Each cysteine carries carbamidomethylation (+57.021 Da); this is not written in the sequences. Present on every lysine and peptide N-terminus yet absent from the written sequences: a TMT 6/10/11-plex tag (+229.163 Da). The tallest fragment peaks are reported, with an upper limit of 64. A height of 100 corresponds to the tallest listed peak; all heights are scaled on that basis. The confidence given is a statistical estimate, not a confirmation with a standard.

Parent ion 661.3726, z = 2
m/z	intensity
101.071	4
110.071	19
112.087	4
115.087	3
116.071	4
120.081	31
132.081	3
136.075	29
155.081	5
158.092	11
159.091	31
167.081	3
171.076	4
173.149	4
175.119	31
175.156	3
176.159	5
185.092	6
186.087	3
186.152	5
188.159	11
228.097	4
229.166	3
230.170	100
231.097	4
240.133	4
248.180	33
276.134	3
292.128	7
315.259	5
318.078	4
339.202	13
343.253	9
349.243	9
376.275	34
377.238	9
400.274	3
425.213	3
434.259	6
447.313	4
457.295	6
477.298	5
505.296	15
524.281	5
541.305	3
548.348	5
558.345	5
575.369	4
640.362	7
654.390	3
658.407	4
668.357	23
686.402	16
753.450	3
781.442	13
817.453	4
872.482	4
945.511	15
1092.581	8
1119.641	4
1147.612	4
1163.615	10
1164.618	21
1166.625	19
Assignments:
- 175.119: y1 +R
- 541.305: y5
- 654.390: y6 +I
- 817.453: y7 +Y
- 945.511: y9 +GA
- 377.238: b1 +F
- 434.259: b2 +G
- 505.296: b3 +A
- 668.357: b4 +Y
- 781.442: b5 +I
- 158.092: y1-NH3
- 425.213: y4-NH3
- 524.281: y5-NH3
- 349.243: a1
- 477.298: a3
- 640.362: a4
- 753.450: a5
- 292.128: int GAY
- 112.087: immonium R-NH3
- 120.081: immonium F
- 136.075: immonium Y
- 230.170: whole tag
Candidate: FGAYIVD(-18.01)GLR - good
Elemental formula: C60[13C]4H97N14[15N]O15
Error: -6.6 ppm
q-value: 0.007

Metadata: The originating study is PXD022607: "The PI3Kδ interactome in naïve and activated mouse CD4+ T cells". The sample originates from Mus musculus. Experimental condition: material: CD4+ T cell blasts; extract: streptavidin affinity purification; mixed: p110δ-AviTag vs control pull-down, unstimulated vs TCR-stimulated. The protease used was trypsin. Tandem mass spectra were obtained on Q Exactive Plus by means of HCD fragmentation.